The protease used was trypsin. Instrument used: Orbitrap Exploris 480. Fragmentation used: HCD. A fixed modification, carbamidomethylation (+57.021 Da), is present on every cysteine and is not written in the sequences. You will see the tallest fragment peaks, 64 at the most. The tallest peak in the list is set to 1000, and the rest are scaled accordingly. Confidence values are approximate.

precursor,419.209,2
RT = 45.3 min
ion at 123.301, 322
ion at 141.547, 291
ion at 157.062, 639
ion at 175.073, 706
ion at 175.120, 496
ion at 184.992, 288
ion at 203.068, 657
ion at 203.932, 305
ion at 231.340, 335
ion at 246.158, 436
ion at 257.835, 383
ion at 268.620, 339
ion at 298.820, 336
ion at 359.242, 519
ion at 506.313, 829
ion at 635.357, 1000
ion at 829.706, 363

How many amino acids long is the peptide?
A total of 7 residues.

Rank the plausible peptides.
1. SDEFLAR: 0.99

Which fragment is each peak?
175.12: y1, 246.16: y2, 359.24: y3, 506.31: y4, 635.36: y5, 203.07: b2, 175.07: a2

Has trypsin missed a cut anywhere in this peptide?
No.

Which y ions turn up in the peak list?
y1, y2, y3, y4 and y5.